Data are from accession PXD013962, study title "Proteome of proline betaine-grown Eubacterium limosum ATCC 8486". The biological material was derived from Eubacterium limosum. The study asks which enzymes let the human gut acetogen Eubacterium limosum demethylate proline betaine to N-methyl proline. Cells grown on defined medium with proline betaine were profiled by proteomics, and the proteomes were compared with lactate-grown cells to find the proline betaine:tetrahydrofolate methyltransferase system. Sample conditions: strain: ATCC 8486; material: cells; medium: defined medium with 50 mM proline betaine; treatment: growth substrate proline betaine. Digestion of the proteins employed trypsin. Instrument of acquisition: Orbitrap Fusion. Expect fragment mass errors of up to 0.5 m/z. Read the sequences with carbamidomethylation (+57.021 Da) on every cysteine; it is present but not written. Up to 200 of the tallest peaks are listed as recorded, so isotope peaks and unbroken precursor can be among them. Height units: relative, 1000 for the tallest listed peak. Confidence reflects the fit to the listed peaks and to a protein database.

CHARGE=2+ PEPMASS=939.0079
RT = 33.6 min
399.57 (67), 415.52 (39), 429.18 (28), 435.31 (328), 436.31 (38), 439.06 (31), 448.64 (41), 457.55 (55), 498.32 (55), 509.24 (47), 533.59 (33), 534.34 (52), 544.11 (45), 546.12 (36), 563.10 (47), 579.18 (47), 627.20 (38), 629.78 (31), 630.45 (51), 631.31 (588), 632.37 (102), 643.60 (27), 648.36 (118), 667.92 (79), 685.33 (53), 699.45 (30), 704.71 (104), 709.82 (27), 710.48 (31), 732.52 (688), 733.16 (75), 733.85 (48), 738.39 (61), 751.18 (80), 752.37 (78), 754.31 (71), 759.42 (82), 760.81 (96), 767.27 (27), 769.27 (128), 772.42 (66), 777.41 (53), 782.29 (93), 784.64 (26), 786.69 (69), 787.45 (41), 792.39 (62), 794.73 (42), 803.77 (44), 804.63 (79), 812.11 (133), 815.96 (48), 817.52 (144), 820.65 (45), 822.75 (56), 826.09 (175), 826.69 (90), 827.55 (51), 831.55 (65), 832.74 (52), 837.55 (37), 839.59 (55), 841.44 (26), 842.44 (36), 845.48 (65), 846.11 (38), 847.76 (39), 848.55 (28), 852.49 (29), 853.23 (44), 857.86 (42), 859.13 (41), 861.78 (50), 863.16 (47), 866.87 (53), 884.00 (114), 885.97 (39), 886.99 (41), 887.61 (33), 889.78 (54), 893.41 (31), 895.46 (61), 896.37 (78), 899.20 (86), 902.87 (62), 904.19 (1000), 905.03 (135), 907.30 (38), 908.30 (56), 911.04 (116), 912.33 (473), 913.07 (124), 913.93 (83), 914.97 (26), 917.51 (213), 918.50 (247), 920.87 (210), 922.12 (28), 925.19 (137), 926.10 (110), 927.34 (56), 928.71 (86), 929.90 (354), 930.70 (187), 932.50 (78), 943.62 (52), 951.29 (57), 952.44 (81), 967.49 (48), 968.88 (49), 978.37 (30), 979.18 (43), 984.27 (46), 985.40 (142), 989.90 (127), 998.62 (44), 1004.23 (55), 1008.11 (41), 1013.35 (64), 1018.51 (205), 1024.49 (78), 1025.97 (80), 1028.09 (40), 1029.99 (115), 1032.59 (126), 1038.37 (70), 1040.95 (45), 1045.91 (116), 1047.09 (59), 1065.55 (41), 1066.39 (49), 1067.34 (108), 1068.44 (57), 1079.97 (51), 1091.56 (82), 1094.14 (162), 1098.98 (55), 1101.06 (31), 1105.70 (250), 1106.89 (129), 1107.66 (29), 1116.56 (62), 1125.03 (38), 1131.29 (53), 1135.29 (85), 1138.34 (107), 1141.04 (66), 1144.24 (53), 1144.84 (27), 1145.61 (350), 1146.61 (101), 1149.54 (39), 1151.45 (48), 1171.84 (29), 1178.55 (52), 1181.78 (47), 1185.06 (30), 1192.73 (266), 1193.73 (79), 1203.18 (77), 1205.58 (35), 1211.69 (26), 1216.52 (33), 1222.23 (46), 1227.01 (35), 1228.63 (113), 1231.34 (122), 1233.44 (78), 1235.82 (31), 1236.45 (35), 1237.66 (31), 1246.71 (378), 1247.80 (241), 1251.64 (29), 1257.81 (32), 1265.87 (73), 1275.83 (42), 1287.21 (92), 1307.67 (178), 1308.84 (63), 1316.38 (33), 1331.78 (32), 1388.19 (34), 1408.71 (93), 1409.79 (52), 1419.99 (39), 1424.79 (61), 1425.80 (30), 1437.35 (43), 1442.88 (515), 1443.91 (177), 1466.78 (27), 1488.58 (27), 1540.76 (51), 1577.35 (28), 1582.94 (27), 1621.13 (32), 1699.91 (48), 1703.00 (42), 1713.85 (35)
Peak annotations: 435.31: y3 | 534.34: y4 | 631.31: y5 | 732.52: y6 | 845.48: y7 | 1105.70: y9 | 1192.73: y10 | 1307.67: y11 | 1408.71: y12 | 826.09: y14^2 | 772.42: b7 | 1032.59: b9 | 1145.61: b10 | 1246.71: b11 | 1442.88: b13 | 1703.00: b15 | 1228.63: b11-H2O | 1424.79: b13-H2O | 929.90: prec-H2O^2 | 436.31: y3 isotope | 632.37: y5 isotope | 1106.89: y9 isotope | 1146.61: b10 isotope | 1193.73: y10 isotope | 1247.80: b11 isotope | 1308.84: y11 isotope | 1409.79: y12 isotope | 1425.80: b13-H2O isotope | 1443.91: b13 isotope
Suggested sequence: LLIETDSPYLTPVPYR
Confidence in the match: very strong
Lower-ranked matches: none
PTMs: none | Formula: C88H137N19O26 | Precursor error: +1.6 ppm | Matched intensity: 32% | Neutral mass: 1876.001 Da | Order taken from the database: I3-E4, P8-Y9, P14-Y15